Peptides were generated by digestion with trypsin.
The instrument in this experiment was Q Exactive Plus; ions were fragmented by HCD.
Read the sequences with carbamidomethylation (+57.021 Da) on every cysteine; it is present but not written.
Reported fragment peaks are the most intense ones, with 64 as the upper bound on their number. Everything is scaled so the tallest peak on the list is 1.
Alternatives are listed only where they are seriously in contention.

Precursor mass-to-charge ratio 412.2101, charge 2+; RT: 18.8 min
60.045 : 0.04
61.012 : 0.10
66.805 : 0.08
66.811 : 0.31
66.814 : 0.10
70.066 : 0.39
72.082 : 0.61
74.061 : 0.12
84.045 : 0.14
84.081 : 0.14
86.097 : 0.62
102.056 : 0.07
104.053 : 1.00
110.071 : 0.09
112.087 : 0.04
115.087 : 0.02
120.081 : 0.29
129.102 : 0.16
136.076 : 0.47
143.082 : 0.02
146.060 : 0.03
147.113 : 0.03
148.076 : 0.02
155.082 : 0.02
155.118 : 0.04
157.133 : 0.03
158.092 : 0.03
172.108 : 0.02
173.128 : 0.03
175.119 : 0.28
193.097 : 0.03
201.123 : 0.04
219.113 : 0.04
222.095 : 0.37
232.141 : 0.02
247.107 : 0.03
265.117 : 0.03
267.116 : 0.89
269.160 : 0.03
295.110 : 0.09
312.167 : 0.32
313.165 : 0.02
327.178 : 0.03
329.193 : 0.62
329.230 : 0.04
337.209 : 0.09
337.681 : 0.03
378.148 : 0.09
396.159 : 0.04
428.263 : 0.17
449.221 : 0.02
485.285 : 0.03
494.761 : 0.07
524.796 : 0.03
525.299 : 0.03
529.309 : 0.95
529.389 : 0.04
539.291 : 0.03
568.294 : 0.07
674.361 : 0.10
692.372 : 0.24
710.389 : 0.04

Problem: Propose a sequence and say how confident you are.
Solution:
  MYTVPGR, almost certain

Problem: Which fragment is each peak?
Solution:
ion	m/z
y1+	175.119
y2+	232.141
y3+	329.193
y4+	428.263
y5+	529.309
y6+	692.372
b2+	295.110
b3+	396.159
y1-NH3+	158.092
y3-NH3+	312.167
y6-H2O+	674.361
y6-H2O++	337.681
b3-H2O+	378.148
a2+	267.116
internal-PG	155.082
internal-TV-CO	173.128
internal-TV	201.123
internal-YT-H2O	247.107
internal-YT	265.117
imm. P	70.066
imm. V	72.082
imm. T	74.061
imm. M	104.053
imm. R-NH3	112.087
imm. Y	136.076

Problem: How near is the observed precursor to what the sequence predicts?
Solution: Referenced to the computed m/z of 412.2102, the error is -0.2 ppm.

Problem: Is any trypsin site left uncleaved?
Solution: Count: 0.